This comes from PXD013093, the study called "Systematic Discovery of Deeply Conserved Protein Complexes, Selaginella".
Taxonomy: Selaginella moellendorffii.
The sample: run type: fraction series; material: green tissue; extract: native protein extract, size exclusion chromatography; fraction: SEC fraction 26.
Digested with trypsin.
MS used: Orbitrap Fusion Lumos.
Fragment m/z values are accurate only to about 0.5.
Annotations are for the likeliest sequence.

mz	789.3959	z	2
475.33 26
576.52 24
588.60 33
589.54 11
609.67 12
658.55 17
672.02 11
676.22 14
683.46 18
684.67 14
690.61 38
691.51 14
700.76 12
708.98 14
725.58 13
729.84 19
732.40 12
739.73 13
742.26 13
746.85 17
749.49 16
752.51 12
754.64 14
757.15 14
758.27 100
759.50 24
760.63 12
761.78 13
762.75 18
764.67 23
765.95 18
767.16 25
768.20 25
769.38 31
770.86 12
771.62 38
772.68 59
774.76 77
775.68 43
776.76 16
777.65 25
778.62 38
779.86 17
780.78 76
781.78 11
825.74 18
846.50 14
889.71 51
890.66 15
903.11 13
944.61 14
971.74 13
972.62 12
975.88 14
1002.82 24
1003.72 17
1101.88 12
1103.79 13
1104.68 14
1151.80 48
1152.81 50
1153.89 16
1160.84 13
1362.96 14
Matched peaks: 475.33 (y4); 588.60 (y5 +L); 774.76 (y7 +SV); 1002.82 (y9 +DI); 1160.84 (y11 +SA); 1362.96 (y13 +SN[+0.9840]); 576.52 (b6); 1103.79 (b11); 780.78 (p-H2O^2+); 589.54 (y5 iso1); 775.68 (y7 iso1); 1003.72 (y9 iso1)
Candidate sequences:
#1 SQSN[+0.9840]SADISVLTAQR (0.60)
#2 SQ[+0.9840]SNSADISVLTAQR (0.15)
#3 SQSNSADISVLTAQR as its M+1 isotope (0.05)